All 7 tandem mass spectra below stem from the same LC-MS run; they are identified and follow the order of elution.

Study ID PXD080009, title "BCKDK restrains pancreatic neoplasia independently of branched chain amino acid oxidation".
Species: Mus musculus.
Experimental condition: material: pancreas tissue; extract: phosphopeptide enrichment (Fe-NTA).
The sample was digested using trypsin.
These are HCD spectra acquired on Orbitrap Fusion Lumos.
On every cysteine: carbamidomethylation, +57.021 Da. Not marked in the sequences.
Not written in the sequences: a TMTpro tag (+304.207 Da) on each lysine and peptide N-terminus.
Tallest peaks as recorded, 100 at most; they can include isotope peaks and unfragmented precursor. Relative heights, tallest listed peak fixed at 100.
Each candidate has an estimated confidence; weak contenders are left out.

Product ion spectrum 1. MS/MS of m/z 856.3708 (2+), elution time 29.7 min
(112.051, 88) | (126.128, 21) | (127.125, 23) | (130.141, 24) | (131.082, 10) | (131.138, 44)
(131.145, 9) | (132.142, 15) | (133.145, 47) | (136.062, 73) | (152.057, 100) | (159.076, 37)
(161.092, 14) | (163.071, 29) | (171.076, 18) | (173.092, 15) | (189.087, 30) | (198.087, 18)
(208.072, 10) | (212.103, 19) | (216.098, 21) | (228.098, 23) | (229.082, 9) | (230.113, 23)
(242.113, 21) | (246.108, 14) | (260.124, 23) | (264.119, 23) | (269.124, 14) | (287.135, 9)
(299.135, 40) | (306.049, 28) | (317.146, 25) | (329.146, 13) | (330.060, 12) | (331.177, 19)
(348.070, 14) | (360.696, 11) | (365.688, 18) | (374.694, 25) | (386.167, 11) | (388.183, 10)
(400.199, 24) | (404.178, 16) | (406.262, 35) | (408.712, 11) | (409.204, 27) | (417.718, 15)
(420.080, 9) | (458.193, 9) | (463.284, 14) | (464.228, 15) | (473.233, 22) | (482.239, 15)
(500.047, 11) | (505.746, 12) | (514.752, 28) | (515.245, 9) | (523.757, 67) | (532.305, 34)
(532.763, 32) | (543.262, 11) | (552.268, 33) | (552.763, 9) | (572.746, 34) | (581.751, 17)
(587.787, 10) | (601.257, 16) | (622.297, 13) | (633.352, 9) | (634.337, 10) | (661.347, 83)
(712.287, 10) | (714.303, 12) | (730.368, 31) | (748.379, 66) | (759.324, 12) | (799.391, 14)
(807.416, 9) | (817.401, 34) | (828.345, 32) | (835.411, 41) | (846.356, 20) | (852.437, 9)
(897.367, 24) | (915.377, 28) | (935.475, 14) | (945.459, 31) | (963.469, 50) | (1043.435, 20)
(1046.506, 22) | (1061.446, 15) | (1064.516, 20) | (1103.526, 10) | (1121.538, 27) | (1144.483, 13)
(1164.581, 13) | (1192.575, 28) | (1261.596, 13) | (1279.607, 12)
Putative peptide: TGS(+79.97)ESSQTGASATSG
Confidence: 0.99
Theoretical neutral mass: 1710.7270 Da
Bonds covered: 7 of 14
Peak labels: b4-H3PO4 = 661.347, b5-H3PO4 = 748.379, b7-H3PO4 = 963.469, tag reporter = 133.145, tag reporter = 131.138, b6-H3PO4 = 835.411, b1 = 406.262, b3-H3PO4 = 532.305, b5-H2O = 828.345, y2 = 163.071, b10-H3PO4 = 1192.575, b6-H2O = 915.377, b9-H3PO4 = 1121.538, y4-H2O = 317.146, tag reporter = 130.141, int(SAT) = 260.124, int(TGA) = 230.113, tag reporter = 127.125, y3 = 264.119, int(GAS) = 216.098, tag reporter = 126.128, int(SAT-H2O) = 242.113, b7-H2O = 1043.435, b5 = 846.356, b8-H3PO4 = 1064.516, int(TGA-H2O) = 212.103, int(GAS-H2O) = 198.087, y5-H2O = 404.178, tag reporter = 132.142, b7 = 1061.446, y3-H2O = 246.108, int(QTG-H2O) = 269.124, b2 = 463.284, b8-H2O = 1144.483, b4 = 759.324, b11-H3PO4 = 1279.607, tag reporter = 131.145, int(QTG) = 287.135

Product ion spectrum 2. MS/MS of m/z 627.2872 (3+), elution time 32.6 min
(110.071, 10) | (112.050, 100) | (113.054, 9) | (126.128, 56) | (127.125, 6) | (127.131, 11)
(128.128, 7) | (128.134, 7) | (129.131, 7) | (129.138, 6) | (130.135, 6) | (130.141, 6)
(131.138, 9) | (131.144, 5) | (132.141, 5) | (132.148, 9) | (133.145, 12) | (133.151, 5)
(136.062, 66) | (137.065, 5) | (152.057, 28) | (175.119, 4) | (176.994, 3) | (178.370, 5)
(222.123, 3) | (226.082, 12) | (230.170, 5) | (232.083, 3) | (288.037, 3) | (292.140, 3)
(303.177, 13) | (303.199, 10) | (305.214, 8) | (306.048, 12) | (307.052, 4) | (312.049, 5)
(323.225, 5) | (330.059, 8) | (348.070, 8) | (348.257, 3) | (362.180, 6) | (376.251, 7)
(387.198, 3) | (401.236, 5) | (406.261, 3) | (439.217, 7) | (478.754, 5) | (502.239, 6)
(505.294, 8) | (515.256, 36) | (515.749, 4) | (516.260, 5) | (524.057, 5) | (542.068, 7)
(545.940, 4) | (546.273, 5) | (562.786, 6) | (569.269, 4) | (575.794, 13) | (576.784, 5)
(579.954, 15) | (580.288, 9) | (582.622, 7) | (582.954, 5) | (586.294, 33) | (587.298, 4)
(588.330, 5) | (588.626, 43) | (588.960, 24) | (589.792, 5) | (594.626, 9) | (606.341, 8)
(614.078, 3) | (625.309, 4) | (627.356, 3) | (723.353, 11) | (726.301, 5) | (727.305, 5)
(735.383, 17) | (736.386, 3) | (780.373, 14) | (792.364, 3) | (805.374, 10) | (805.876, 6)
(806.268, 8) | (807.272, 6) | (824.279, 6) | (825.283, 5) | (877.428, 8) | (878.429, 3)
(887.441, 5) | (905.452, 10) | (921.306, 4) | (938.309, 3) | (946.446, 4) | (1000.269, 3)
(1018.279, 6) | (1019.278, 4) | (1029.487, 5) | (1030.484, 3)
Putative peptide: AETETS(+79.97)PGHAPDRQ
Confidence: 0.98
Theoretical neutral mass: 1878.8434 Da
Bonds covered: 10 of 13
Peak labels: tag reporter = 126.128, y4 = 515.256, y5 = 586.294, b4 = 735.383, y7 = 780.373, y2 = 303.177, tag reporter = 133.145, tag reporter = 127.131, y6 = 723.353, b6-H3PO4 = 905.452, imm(H) = 110.071, prec-H3PO4 3+ = 594.626, tag reporter = 131.138, tag reporter = 132.148, b3 = 606.341, y8 = 877.428, b2 = 505.294, cleaved tag = 305.214, tag reporter = 129.131, tag reporter = 128.134, b1 = 376.251, y8 2+ = 439.217, tag reporter = 128.128, tag reporter = 127.125, tag reporter = 130.141, y6 2+ = 362.180, tag reporter = 129.138, tag reporter = 130.135, tag reporter = 133.151, tag reporter = 132.141, y4 13C = 516.260, b3-H2O = 588.330, tag reporter = 131.144, y5 13C = 587.298, y5-NH3 = 569.269, y9-H3PO4 = 946.446, b4 13C = 736.386, y8 13C = 878.429, a1 = 348.257, int(PGH) = 292.140

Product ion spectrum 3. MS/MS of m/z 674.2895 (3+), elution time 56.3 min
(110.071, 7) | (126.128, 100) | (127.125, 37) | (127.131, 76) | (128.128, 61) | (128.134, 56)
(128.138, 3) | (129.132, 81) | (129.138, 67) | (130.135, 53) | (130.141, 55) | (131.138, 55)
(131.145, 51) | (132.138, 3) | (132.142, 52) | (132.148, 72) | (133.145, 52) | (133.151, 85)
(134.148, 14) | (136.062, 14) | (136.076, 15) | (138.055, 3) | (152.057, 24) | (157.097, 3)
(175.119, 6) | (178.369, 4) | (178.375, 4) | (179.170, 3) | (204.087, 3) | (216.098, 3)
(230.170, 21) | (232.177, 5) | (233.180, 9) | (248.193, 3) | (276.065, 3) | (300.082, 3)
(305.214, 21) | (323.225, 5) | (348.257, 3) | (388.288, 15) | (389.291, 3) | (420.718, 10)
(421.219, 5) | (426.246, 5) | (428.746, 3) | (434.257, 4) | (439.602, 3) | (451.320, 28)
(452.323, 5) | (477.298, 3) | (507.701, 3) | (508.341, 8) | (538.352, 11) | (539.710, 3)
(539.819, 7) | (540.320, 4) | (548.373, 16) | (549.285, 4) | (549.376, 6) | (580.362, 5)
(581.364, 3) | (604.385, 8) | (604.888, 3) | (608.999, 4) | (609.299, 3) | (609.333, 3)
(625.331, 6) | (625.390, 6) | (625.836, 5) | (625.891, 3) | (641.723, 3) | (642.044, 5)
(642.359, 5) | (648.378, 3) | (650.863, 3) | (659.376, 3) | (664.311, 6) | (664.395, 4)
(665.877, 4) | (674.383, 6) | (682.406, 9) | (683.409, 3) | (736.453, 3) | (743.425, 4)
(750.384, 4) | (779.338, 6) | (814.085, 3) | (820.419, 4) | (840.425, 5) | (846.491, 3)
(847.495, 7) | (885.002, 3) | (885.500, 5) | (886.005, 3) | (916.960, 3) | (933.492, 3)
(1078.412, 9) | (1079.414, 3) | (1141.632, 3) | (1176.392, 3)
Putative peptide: EDDDDS(+79.97)DYGSSK
Confidence: 0.99
Theoretical neutral mass: 2019.8443 Da
Bonds covered: 9 of 11
Peak labels: tag reporter = 126.128, tag reporter = 133.151, tag reporter = 129.132, tag reporter = 127.131, tag reporter = 132.148, tag reporter = 129.138, tag reporter = 128.128, tag reporter = 128.134, tag reporter = 131.138, tag reporter = 130.141, tag reporter = 130.135, tag reporter = 133.145, tag reporter = 132.142, tag reporter = 131.145, tag reporter = 127.125, y1 = 451.320, cleaved tag = 305.214, imm(Y) = 136.076, tag reporter = 134.148, y2 = 538.352, b7-H3PO4 = 1078.412, y4 = 682.406, b4 = 779.338, b3 = 664.311, y3 = 625.390, y1 13C = 452.323, b2 = 549.285, b1 = 434.257, y4-H2O = 664.395, b7-H3PO4 13C = 1079.414, b7 = 1176.392, tag reporter = 128.138, tag reporter = 132.138, y4 13C = 683.409

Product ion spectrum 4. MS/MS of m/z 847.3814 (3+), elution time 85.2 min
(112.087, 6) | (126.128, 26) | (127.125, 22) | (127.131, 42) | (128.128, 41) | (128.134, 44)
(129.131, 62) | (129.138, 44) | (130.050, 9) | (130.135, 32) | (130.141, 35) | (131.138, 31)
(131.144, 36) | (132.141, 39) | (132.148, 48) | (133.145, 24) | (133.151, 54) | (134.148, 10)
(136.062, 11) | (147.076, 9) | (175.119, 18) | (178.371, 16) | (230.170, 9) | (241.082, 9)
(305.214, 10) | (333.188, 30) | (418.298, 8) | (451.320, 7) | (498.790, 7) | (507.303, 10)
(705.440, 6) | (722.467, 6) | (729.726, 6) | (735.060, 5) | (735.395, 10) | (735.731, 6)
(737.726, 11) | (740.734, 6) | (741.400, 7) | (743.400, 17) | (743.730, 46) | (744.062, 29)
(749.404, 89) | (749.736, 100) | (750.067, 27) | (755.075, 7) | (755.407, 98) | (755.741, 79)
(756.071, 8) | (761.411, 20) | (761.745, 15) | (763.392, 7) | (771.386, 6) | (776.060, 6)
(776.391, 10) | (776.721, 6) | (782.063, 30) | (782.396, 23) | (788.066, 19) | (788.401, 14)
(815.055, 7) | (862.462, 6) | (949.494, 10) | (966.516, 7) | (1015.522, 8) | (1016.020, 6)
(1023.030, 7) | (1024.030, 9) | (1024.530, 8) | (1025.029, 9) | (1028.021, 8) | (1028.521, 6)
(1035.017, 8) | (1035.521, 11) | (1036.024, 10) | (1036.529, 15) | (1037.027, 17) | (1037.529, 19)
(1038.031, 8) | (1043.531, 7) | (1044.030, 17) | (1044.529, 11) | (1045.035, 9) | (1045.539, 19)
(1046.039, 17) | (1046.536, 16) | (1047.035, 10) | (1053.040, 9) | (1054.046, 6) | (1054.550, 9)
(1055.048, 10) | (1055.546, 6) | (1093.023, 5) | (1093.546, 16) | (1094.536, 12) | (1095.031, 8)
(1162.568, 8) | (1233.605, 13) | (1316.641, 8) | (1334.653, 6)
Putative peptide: LMRS(+79.97)RT(+79.97)AS(+79.97)GSSVTSLEGTR
Confidence: 0.95
Theoretical neutral mass: 2539.1229 Da
Bonds covered: 9 of 18
Peak labels: tag reporter = 129.131, tag reporter = 133.151, tag reporter = 132.148, tag reporter = 129.138, tag reporter = 128.134, tag reporter = 127.131, tag reporter = 128.128, tag reporter = 132.141, tag reporter = 131.144, tag reporter = 130.141, tag reporter = 130.135, tag reporter = 131.138, y3 = 333.188, tag reporter = 126.128, tag reporter = 133.145, tag reporter = 127.125, y10 13C = 1037.529, y1 = 175.119, y11 = 1093.546, y10 = 1036.529, y13-H3PO4 = 1233.605, tag reporter = 134.148, y9 = 949.494, cleaved tag = 305.214, y12-H3PO4 = 1162.568, b1 = 418.298, y7 = 763.392, imm(R-NH3) = 112.087, b3 = 705.440, y8 = 862.462

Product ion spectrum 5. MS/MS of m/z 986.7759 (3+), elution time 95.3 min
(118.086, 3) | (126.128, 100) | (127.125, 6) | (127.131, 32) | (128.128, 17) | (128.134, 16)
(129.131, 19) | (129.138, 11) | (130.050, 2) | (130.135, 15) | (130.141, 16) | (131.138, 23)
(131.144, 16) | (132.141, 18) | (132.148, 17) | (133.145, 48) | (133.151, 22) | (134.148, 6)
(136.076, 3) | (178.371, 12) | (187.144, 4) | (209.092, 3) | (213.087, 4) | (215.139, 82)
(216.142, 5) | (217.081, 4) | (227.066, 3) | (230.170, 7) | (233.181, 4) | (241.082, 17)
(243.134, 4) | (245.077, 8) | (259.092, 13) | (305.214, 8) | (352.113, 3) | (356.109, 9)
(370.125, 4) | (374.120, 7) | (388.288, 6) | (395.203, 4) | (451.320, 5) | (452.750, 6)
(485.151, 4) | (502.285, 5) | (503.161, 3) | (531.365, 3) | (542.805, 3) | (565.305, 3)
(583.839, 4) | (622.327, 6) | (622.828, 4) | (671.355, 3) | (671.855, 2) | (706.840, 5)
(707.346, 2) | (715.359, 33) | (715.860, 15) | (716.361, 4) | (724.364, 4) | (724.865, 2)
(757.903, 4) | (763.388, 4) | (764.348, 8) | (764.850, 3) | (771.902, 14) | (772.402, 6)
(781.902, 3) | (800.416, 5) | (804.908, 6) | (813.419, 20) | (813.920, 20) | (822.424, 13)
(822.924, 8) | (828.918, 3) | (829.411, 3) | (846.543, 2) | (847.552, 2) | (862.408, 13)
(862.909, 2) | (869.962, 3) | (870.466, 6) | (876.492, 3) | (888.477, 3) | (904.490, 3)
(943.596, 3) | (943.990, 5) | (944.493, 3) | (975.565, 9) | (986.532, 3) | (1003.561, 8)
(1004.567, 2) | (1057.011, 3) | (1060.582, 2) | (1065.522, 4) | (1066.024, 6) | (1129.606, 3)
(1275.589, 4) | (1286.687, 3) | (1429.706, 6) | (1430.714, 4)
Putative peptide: RGNNSAVGS(+79.97)NADLTIEEDEEEEPV
Confidence: 0.99
Theoretical neutral mass: 2957.3100 Da
Bonds covered: 7 of 23
Peak labels: tag reporter = 126.128, y2 = 215.139, tag reporter = 133.145, b12-H3PO4 2+ = 715.359, tag reporter = 127.131, tag reporter = 131.138, tag reporter = 133.151, tag reporter = 129.131, tag reporter = 132.141, tag reporter = 132.148, int(EE-H2O) = 241.082, tag reporter = 128.128, tag reporter = 131.144, tag reporter = 128.134, tag reporter = 130.141, tag reporter = 130.135, b12-H3PO4 2+ 13C = 715.860, b13-H3PO4 2+ = 771.902, int(EE) = 259.092, b14-H2O 2+ = 862.408, b14-H3PO4 2+ = 822.424, tag reporter = 129.138, int(EED-H2O) = 356.109, a7 = 975.565, b7 = 1003.561, b14-H3PO4 2+ 13C = 822.924, int(ED) = 245.077, b12 2+ = 764.348, cleaved tag = 305.214, int(EED) = 374.120, b6 2+ = 452.750, b10-H3PO4 2+ = 622.327, tag reporter = 134.148, b12-H3PO4 = 1429.706, tag reporter = 127.125, b13-H3PO4 2+ 13C = 772.402, b18-H3PO4 2+ 13C = 1066.024, b7 2+ = 502.285, y2 13C = 216.142, b11 2+ = 706.840, b12-H3PO4 2+ 13C2 = 716.361, int(IE) = 243.134, b10-H3PO4 2+ 13C = 622.828, b12-H3PO4 13C = 1430.714, int(ED-CO) = 217.081, b18-H3PO4 2+ = 1065.522, int(EEDE) = 503.161, b9-H3PO4 2+ = 565.305, b6 = 904.490, a6 = 876.492, b12 2+ 13C = 764.850, y1 = 118.086, b9-H3PO4 = 1129.606, int(ED-H2O) = 227.066, b14-H2O 2+ 13C = 862.909, b8 = 1060.582, b7 13C = 1004.567, b11 2+ 13C = 707.346

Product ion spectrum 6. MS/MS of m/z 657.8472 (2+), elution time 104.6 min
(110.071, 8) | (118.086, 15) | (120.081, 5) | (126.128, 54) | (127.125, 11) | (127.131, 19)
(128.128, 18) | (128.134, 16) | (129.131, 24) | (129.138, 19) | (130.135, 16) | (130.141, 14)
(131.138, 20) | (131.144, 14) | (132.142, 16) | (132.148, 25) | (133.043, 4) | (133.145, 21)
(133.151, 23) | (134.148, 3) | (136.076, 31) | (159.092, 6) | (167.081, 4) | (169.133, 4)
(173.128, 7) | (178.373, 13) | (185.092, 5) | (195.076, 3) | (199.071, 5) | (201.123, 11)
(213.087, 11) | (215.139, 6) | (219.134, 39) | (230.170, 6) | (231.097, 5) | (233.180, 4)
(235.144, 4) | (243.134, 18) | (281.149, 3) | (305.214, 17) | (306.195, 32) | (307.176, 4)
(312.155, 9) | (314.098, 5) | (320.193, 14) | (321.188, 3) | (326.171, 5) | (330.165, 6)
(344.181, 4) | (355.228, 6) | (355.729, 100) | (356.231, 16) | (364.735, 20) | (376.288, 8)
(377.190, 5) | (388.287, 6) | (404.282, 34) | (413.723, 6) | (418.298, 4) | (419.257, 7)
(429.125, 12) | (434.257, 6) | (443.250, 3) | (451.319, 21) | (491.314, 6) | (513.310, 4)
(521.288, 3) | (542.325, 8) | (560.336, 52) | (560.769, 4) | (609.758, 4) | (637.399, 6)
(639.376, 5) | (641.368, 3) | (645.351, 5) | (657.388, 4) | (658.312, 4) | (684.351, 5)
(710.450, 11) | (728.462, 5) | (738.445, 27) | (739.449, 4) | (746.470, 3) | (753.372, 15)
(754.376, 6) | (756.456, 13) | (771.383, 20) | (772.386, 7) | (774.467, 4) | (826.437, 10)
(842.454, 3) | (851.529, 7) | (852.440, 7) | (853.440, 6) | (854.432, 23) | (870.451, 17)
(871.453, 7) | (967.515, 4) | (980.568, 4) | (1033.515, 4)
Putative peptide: VSS(+79.97)PVLETV
Confidence: 0.85
Not ruled out: VSSPVLET(+79.97)V (prob. 0.10)
The fragments leave the site open.
Theoretical neutral mass: 1313.6804 Da
Bonds covered: 6 of 8
Peak labels, taking the likeliest candidate: tag reporter = 126.128, y2 = 219.134, b1 = 404.282, tag reporter = 132.148, tag reporter = 129.131, tag reporter = 133.151, b5 = 854.432, tag reporter = 133.145, tag reporter = 131.138, tag reporter = 129.138, tag reporter = 127.131, tag reporter = 128.128, cleaved tag = 305.214, tag reporter = 130.135, tag reporter = 128.134, tag reporter = 132.142, y1 = 118.086, tag reporter = 131.144, tag reporter = 130.141, b5-H3PO4 = 756.456, y2-H2O = 201.123, tag reporter = 127.125, a5 = 826.437, a1 = 376.288, b2 = 491.314, y3-H2O = 330.165, y6-H2O = 639.376, int(LET-H2O) = 326.171, b6 = 967.515, int(LET) = 344.181, tag reporter = 134.148, y4-H2O = 443.250

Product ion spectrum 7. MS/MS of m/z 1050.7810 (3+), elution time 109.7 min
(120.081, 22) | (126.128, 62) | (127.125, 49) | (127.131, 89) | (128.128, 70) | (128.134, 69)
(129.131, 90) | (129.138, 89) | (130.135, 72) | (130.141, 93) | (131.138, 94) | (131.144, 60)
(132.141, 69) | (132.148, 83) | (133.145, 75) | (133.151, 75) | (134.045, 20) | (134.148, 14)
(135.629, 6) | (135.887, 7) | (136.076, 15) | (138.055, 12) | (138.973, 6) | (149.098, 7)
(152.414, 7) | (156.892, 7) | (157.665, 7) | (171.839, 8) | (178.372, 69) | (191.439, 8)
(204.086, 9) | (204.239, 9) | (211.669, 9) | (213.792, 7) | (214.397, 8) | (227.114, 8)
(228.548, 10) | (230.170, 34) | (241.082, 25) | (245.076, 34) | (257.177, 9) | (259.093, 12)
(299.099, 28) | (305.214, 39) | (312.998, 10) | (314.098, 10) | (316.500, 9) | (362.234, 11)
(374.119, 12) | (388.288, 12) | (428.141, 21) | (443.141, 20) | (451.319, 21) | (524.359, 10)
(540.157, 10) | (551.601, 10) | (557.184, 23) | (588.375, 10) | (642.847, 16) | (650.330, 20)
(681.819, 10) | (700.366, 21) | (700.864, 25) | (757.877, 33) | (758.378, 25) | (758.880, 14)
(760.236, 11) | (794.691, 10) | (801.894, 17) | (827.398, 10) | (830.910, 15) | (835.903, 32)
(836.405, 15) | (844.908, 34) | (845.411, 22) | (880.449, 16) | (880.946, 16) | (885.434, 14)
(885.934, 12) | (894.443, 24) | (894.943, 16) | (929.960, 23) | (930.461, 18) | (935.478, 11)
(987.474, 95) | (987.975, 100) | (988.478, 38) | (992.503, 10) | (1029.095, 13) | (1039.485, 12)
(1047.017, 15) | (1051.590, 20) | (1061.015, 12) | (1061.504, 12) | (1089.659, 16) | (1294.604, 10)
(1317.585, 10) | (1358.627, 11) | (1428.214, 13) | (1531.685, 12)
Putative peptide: SEESKDDDSSVADFLNS(+79.97)DEEED
Confidence: 0.90
Theoretical neutral mass: 3149.3218 Da
Bonds covered: 9 of 21
Peak labels: b13 2+ 13C = 987.975, b13 2+ = 987.474, tag reporter = 131.138, tag reporter = 130.141, tag reporter = 129.131, tag reporter = 129.138, tag reporter = 127.131, tag reporter = 132.148, tag reporter = 133.151, tag reporter = 133.145, tag reporter = 130.135, tag reporter = 128.128, tag reporter = 132.141, tag reporter = 128.134, tag reporter = 126.128, tag reporter = 131.144, tag reporter = 127.125, cleaved tag = 305.214, b13 2+ 13C2 = 988.478, y2-H2O = 245.076, b10 2+ = 844.908, b8 2+ = 757.877, b10-H2O 2+ = 835.903, b7 2+ 13C = 700.864, b8 2+ 13C = 758.378, b11 2+ = 894.443, b12 2+ = 929.960, b10 2+ 13C = 845.411, imm(F) = 120.081, b7 2+ = 700.366, b3 = 650.330, b12 2+ 13C = 930.461, b11 2+ 13C = 894.943, b6 2+ = 642.847, b10-H2O 2+ 13C = 836.405, b11-H2O 2+ = 885.434, b8 2+ 13C2 = 758.880, tag reporter = 134.148, b11-H2O 2+ 13C = 885.934, y3-H2O = 374.119, b14 2+ = 1061.015